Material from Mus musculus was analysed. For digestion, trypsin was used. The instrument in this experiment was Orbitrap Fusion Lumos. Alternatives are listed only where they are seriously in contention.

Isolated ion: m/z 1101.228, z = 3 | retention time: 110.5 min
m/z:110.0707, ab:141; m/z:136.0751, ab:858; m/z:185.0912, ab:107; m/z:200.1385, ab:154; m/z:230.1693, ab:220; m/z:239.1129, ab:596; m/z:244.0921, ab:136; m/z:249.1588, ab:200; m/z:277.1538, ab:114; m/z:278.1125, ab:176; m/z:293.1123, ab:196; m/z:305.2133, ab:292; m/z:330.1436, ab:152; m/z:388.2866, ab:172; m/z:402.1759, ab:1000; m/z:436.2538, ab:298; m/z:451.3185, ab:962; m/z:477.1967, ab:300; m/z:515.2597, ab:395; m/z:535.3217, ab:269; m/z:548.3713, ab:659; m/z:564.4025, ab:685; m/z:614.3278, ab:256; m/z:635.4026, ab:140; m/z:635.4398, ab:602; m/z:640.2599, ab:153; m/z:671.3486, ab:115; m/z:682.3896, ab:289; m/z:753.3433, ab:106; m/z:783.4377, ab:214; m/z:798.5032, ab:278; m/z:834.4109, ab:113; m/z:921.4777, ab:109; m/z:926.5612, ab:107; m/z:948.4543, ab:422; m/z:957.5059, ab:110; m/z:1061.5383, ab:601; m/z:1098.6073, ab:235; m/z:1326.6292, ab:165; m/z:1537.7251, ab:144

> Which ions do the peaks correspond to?
451.3185 = y1 +K[TMTpro] | 564.4025 = y2 +L | 635.4398 = y3 +A | 798.5032 = y4 +Y | 926.5612 = y5 +Q | 1098.6073 = y7 +GD | 239.1129 = b2 +TH | 402.1759 = b3 +Y | 515.2597 = b4 +I | 614.3278 = b5 +V | 671.3486 = b6 +G | 834.4109 = b7 +Y | 948.4543 = b8 +N | 1061.5383 = b9 +L | 1537.7251 = b13 | 185.0912 = int(PS) | 244.0921 = int(DQ) | 249.1588 = int(YI-CO) | 277.1538 = int(YI) | 278.1125 = int(YN) | 293.1123 = int(YE) | 477.1967 = int(PSYE) | 640.2599 = int(PSYEY) | 753.3433 = int(PSYEYL) | 110.0707 = Imm-H | 136.0751 = Imm-Y | 305.2133 = whole tag

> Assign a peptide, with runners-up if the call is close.
1. THYIVGYNLPSYEYLYNLGDQYALK[TMTpro] (0.99)

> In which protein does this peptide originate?
Dolichyl-diphosphooligosaccharide--protein glycosyltransferase subunit 1 (Rpn1, Q91YQ5), residues 329 to 353.

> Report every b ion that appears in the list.
b2, b3, b4, b5, b6, b7, b8, b9 and b13.

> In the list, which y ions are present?
y1, y2, y3, y4, y5 and y7.